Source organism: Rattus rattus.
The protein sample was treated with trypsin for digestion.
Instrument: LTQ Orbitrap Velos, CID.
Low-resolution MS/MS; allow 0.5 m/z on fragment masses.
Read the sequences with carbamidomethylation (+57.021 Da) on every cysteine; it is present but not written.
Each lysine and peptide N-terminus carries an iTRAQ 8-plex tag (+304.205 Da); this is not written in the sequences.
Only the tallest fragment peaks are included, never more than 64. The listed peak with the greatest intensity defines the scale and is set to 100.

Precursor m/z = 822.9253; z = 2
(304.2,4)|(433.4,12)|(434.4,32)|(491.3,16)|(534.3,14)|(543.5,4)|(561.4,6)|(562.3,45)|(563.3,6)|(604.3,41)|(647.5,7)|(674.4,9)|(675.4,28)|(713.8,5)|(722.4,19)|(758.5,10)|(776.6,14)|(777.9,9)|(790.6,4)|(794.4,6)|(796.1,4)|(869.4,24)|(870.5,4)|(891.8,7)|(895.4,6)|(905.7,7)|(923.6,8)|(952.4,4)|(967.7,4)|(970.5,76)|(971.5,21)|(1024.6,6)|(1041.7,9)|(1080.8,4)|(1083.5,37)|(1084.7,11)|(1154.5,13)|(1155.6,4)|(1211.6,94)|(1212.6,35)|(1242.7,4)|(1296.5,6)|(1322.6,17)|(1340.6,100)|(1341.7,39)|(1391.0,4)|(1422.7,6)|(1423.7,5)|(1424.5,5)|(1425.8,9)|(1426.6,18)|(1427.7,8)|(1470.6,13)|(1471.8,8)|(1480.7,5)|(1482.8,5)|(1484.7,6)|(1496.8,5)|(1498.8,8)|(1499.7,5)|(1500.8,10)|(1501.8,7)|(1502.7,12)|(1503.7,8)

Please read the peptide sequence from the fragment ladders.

The 2+ precursor at m/z 822.9253 corresponds to a neutral mass of 1643.836 Da.

y ions: C-terminus first, starting mass water plus a proton (19.018):
y2 304.2: +285.2 = perhaps E + R, or V + W (order unknown)
y? 722.4: +418.2 = a stretch that the mass alone does not identify
y? 869.4: +147.0 = F
y? 970.5: +101.1 = T
y? 1083.5: +113.0 = L/I
y? 1154.5: +71.0 = A
y? 1211.6: +57.1 = G
From the last y ion to the intact peptide (MH+): 433.2 = E with the terminal +304.21

From a start of one proton (1.007), the b ions read from the N-terminal end:
b1 434.4: +433.4 = E with the terminal +304.21
b2 491.3: +56.9 = G
b3 562.3: +71.0 = A
b4 675.4: +113.1 = L/I
b6 923.6: +248.2 = perhaps F + T, or M(+15.99) + T (order unknown)
b7 1024.6: +101.0 = T
b? 1242.7: +218.1 = perhaps A + F, or A + M(+15.99), or M + S (order unknown)
b? 1470.6: +227.9 = perhaps D + L/I, or E + V, or M + P, or N + N (order unknown)
MH+ minus water minus the last b ion: 156.2 = R

b 1242.7 plus y 304.2 differs from the neutral mass plus two protons by 99.0 = V
b 1470.6 plus y 304.2 differs from the neutral mass plus two protons by 128.9 = E

Reading, N- to C-terminus: EGALTFT[218.1 Da]VER (unresolved stretches are given as masses). L = Leu or Ile.

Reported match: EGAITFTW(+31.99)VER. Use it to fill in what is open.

The gap of 218.1 is W(+31.99), calculated 218.069.
Whole peptide: calculated 1643.846 Da, measured 1643.836.

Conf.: 0.90
Marked peaks: 304.2 -> y2 | 434.4 -> b1 | 491.3 -> b2 | 534.3 -> a3 | 562.3 -> b3 | 563.3 -> b3 M+1 | 604.3 -> y4-17 | 647.5 -> a4 | 675.4 -> b4 | 722.4 -> y5 | 758.5 -> b5-18 | 869.4 -> y6 | 870.5 -> y6 M+1 | 923.6 -> b6 | 952.4 -> y7-18 | 970.5 -> y7 | 971.5 -> y7 M+1 | 1024.6 -> b7 | 1083.5 -> y8 | 1084.7 -> y8 M+1 | 1154.5 -> y9 | 1155.6 -> y9 M+1 | 1211.6 -> y10 | 1212.6 -> y10 M+1 | 1242.7 -> b8 | 1470.6 -> b10 | 1471.8 -> b10 M+1